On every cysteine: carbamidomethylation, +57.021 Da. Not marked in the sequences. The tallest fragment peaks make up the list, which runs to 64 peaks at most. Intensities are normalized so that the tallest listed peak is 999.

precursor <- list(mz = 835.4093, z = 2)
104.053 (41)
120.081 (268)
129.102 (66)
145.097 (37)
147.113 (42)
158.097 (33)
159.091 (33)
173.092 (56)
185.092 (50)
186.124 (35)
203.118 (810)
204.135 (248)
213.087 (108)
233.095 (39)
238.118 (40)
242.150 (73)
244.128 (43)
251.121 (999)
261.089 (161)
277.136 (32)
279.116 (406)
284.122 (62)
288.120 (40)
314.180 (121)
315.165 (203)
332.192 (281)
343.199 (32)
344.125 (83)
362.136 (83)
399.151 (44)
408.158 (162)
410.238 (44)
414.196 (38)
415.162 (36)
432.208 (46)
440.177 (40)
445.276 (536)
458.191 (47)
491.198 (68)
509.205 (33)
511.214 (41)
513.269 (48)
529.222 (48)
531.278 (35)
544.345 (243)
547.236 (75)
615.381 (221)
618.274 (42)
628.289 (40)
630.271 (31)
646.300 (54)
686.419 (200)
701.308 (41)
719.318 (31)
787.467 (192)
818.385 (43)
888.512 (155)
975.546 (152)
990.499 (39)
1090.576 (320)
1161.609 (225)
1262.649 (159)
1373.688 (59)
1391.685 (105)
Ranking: {"FMETADSTTAAVLQGK": 0.99}
Modifications: none
Precursor error: +0.7 ppm
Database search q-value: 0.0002
Order not shown by the fragments: F1-M2
Assignments:
- 251.121: a2
- 445.276: y4
- 279.116: b2
- 1090.576: y11
- 332.192: y3
- 120.081: F immonium
- 204.135: y2
- 544.345: y5
- 1161.609: y12
- 615.381: y6
- 315.165: y3-NH3
- 686.419: y7
- 787.467: y8
- 408.158: b3
- 261.089: internal ME
- 1262.649: y13
- 888.512: y9
- 975.546: y10
- 314.180: y3-H2O
- 362.136: internal MET
- 344.125: internal MET-H2O
- 242.150: internal LQ
- 491.198: b4-H2O
- 129.102: y1-H2O
- 1373.688: y14-H2O
- 173.092: internal TA
- 244.128: internal TAA
- 147.113: y1
- 104.053: M immonium
- 288.120: internal TAD
- 233.095: internal ME-CO
- 145.097: internal TA-CO
- 186.124: y2-H2O
- 509.205: b4
- 343.199: internal TAAV

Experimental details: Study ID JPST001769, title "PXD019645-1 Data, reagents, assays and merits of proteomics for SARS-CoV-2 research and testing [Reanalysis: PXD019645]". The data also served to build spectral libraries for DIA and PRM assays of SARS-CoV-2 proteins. Cleavage enzyme: trypsin. Measurements were performed with Orbitrap Fusion Lumos as the instrument.